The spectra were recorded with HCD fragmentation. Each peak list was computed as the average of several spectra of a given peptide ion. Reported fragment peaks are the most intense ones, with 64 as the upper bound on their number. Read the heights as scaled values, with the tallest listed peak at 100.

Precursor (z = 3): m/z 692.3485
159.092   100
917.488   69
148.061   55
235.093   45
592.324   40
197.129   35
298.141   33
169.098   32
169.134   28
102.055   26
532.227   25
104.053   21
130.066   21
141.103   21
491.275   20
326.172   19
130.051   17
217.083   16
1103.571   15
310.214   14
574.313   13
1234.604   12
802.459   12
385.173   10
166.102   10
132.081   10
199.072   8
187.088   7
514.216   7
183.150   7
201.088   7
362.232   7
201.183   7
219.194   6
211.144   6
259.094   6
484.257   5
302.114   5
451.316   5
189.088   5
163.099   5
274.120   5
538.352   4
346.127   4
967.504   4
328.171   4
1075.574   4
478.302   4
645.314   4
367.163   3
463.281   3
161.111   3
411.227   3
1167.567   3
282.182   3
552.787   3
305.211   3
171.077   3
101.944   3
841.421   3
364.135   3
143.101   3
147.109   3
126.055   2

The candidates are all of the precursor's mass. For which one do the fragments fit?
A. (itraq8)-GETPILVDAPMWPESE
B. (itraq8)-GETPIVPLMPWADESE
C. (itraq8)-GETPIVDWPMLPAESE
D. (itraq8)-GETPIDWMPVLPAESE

Choose D, (itraq8)-GETPIDWMPVLPAESE. Matching the b and y ions to the spectrum gives 7 for A, 7 for B, 9 for C and 13 for D.

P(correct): 99%
Ion assignments: 159.092 = immonium W; 917.488 = b6; 148.061 = y1; 235.093 = y2; 592.324 = b3; 197.129 = int PV; 298.141 = int PAE; 169.098 = int PA; 169.134 = int PV-CO; 102.055 = immonium E; 532.227 = y5; 104.053 = immonium M; 141.103 = int PA-CO; 491.275 = b2; 326.172 = int PID; 130.051 = y1-H2O; 217.083 = y2-H2O; 1103.571 = b7; 310.214 = int PVL; 574.313 = b3-H2O; 1234.604 = b8; 802.459 = b5; 385.173 = int PAES; 514.216 = y5-H2O; 183.150 = int PI-CO; 201.088 = int AE; 362.232 = b1; 211.144 = int PI; 302.114 = int DW; 274.120 = int DW-CO; 346.127 = y3-H2O; 328.171 = int MPV; 1075.574 = a7; 478.302 = int PVLPA; 645.314 = y6; 463.281 = a2; 411.227 = int LPAE; 282.182 = int LPA; 305.211 = whole tag; 841.421 = y8; 364.135 = y3